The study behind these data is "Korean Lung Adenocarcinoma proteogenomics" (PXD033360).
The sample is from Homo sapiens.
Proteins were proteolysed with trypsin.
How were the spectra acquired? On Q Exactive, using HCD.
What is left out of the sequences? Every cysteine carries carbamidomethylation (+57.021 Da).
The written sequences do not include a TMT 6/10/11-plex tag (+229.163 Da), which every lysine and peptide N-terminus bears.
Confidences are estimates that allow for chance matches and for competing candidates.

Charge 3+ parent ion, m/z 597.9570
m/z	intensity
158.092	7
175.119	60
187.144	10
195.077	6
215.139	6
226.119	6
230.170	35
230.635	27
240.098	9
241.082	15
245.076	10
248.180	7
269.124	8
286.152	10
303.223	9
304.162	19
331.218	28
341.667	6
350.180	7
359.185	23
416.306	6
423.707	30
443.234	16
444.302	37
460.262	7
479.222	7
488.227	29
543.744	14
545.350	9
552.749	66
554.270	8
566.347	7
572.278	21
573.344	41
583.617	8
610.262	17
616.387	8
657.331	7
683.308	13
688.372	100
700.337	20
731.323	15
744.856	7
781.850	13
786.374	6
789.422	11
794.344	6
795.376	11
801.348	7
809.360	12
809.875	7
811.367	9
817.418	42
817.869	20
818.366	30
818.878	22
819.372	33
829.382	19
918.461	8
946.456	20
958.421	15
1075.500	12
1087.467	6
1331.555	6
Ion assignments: 158.09 -> y1-NH3, 175.12 -> y1, 230.17 -> cleaved tag, 230.64 -> y3 2+, 245.08 -> int ED, 286.15 -> y2-H2O, 303.22 -> a1, 304.16 -> y2, 331.22 -> b1, 350.18 -> y5-H2O 2+, 359.19 -> y5 2+, 416.31 -> a2, 423.71 -> y6 2+, 443.23 -> y3-NH3, 444.30 -> b2, 460.26 -> y3, 479.22 -> y7-H2O 2+, 488.23 -> y7 2+, 543.74 -> y8-H2O 2+, 545.35 -> a3, 552.75 -> y8 2+, 572.28 -> y4-NH3, 573.34 -> b3, 610.26 -> y9 2+, 688.37 -> b4, 700.34 -> y5-NH3, 731.32 -> y11 2+, 744.86 -> b10 2+, 789.42 -> a5, 817.42 -> b5, 829.38 -> y6-NH3, 918.46 -> a6, 946.46 -> b6, 958.42 -> y7-NH3, 1075.50 -> b7, 1087.47 -> y8-NH3
Leading candidate: TLEDEEEQERER (prob. 99%)
Mods: only the fixed ones
Share of listed intensity explained: 73%
Backbone bonds with an ion: 10 of 11
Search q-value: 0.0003
Protein match: Ladinin-1 (LAD1, O00515)
Position in protein: 19-30